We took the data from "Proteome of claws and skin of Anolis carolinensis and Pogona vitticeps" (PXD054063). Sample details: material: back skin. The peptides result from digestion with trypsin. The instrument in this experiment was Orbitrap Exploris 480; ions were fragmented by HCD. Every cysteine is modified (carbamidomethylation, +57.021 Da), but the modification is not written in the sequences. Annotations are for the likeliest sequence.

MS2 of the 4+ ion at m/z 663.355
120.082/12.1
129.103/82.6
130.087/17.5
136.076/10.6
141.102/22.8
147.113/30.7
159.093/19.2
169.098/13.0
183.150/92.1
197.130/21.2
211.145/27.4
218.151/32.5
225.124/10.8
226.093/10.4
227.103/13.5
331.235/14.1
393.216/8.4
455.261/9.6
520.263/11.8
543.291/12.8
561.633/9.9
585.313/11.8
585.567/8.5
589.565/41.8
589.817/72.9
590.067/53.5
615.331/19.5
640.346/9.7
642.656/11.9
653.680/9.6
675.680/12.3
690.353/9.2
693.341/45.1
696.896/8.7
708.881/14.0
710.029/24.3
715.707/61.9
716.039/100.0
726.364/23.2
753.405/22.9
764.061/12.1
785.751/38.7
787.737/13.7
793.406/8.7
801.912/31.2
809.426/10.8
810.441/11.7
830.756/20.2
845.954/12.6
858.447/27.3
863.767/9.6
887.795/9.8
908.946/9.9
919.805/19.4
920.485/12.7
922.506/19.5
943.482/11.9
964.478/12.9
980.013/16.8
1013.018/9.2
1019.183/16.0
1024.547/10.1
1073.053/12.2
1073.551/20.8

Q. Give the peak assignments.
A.
147.11  y1 +K
218.15  y2 +A
331.24  y3 +I
455.26  y8^2
1024.55  y9 +D
708.88  y12^2 +TYK
801.91  y14^2 +GE
858.45  y15^2 +L
922.51  y16^2 +K
615.33  y16^3
980.01  y17^2 +D
653.68  y17^3
1073.05  y18^2 +W
715.71  y18^3
753.41  y19^3 +I
785.75  y20^3 +P
589.57  y20^4
809.43  y21^3 +A
225.12  b2 +[Gln->pyro-Glu]-QL
393.22  b4 +AP
129.10  y1-H2O
130.09  y1-NH3
793.41  y14-NH3^2
197.13  a2
543.29  int(IWDK)
640.35  int(PIWDK)
136.08  Imm-Y
159.09  Imm-W
589.82  y20^4 13C
590.07  y20^4 13C2
716.04  y18^3 13C
1073.55  y18^2 13C

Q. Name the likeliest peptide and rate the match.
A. [Gln->pyro-Glu]-QLAPIWDKLGETYKDHENVVIAK 0.99